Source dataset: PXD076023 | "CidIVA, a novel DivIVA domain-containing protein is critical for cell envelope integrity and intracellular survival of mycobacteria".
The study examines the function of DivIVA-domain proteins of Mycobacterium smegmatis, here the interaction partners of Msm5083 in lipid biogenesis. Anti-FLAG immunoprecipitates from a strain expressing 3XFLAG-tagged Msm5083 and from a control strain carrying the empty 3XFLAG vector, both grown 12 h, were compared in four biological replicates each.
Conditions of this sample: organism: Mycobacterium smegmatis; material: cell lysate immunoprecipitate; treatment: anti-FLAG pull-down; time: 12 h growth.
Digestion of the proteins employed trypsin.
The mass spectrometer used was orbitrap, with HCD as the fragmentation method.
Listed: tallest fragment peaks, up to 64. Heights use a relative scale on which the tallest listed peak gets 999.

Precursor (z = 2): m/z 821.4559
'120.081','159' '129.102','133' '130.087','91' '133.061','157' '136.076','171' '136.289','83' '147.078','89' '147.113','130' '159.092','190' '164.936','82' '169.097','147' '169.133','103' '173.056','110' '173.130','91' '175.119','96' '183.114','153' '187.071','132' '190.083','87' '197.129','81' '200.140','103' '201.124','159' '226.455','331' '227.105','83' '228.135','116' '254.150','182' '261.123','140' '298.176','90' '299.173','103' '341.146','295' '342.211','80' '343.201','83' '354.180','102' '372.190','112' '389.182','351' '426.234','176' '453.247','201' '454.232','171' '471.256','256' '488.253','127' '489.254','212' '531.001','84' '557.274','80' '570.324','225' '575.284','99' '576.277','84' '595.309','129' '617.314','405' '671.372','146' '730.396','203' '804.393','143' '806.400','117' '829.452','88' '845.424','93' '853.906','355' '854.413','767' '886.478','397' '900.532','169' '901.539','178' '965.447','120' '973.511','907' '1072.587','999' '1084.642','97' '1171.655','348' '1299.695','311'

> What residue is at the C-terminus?
Arginine, written R.

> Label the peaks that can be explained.
m/z 1072.587: y10
m/z 973.511: y9
m/z 617.314: y5
m/z 886.478: y8
m/z 1171.655: y11
m/z 1299.695: y13
m/z 471.256: b6
m/z 570.324: b7
m/z 730.396: y6
m/z 453.247: b6-H2O
m/z 254.150: b3-H2O
m/z 201.124: b2
m/z 183.114: b2-H2O
m/z 228.135: int(GAV)
m/z 372.190: y3-NH3
m/z 299.173: int(AGAV)
m/z 175.119: y1
m/z 173.130: a2
m/z 829.452: y7
m/z 343.201: b4

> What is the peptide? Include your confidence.
VTAAGAVVSGVIPMVDR - near certain, 99%